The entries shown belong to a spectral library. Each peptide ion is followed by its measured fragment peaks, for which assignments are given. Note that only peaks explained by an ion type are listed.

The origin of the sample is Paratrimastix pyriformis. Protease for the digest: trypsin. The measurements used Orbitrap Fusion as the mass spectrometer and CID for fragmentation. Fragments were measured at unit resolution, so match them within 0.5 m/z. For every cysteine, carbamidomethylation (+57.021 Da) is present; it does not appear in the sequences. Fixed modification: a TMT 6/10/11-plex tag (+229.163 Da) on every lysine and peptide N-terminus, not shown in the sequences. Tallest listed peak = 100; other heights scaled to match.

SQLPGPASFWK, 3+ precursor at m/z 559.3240
355.6   11 y3++
376.3   40 y1
377.4   8 y1 13C
405.5   8 b6++
441.0   36 b7++
445.5   13 b2
475.7   34 b8-H2O++
484.4   6 b8++
530.3   16 a3
549.0   100 b9-H2O++
550.9   22 y8-H2O++
553.4   18 parent-H2O+++
651.2   30 b10++
709.4   7 y3
710.4   3 y3 13C
796.4   5 y4
967.5   4 b8
968.6   3 b8 13C
1114.7   4 b9
1115.5   2 b9 13C
Chance of being right: 99%

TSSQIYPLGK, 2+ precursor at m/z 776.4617
331.2   6 b1
376.4   9 y1
433.3   13 y2
505.2   8 b3
546.3   6 y3
633.4   36 b4
643.5   100 y4
746.4   64 b5
767.6   46 parent-H2O++
806.5   60 y5
909.5   68 b6
919.5   11 y6
1047.7   8 y7
1119.7   10 b8
1134.7   10 y8
1221.8   8 y9
Chance of being right: 99%

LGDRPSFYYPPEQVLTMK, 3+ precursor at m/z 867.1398
376.4   11 y1
507.3   19 y2
515.3   17 b3
583.2   14 b8++
608.4   43 y3
636.5   100 y9++
664.9   58 b9++
713.5   34 b10++
717.9   5 y10++
721.4   47 y4
761.9   6 b11++
820.5   21 y5
821.5   4 y5 13C
826.5   39 b12++
890.3   34 b13++
930.7   6 y6-H2O
940.2   49 b14++
948.6   17 y6
996.7   39 b15++
1002.7   5 b7
1038.1   8 b16-H2O++
1042.9   21 y15++
1046.9   14 b16++
1077.6   6 y7
1103.6   4 b17-H2O++
1112.7   6 b17++
1129.3   11 y17++
1165.7   14 b8
1174.8   29 y8
1175.7   8 y8 13C
1271.8   23 y9
1272.8   6 y9 13C
1328.8   62 b9
1329.9   18 b9 13C
Chance of being right: 99%